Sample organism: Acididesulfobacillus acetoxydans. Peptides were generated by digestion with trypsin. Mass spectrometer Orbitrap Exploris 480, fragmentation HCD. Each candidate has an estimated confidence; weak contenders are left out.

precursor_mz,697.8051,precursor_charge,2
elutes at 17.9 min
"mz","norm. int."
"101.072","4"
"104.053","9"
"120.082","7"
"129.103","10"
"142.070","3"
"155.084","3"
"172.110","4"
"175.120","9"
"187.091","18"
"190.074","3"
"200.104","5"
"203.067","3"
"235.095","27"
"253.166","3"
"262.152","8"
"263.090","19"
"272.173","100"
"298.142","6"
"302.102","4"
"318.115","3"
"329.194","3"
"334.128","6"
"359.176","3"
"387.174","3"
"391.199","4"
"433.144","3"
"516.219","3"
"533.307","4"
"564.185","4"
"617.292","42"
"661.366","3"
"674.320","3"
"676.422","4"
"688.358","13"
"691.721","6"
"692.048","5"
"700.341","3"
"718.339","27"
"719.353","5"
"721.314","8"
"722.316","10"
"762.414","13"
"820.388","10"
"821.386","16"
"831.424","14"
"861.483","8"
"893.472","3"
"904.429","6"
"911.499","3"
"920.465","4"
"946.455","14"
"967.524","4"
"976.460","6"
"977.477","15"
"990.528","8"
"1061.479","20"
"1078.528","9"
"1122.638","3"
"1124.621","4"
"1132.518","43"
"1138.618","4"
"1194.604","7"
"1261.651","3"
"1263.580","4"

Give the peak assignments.
104.053 imm M, 175.120 y1, 235.095 a2, 262.152 y2, 263.090 b2, 302.102 int ADD, 318.115 int MAD, 334.128 b3, 391.199 y3, 433.144 int MADD, 564.185 b5, 617.292 y5, 718.339 y6, 831.424 y7, 946.455 y8, 1061.479 y9, 1132.518 y10

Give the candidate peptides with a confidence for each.
MMADDLTPEESR (prob. 0.99)
Likely interfering peptide: QAGFEVTQATVSR, charge 2, m/z 697.36; its peaks: 200.104 b2, 533.307 y5, 661.366 y6, 762.414 y7, 861.483 y8, 990.528 y9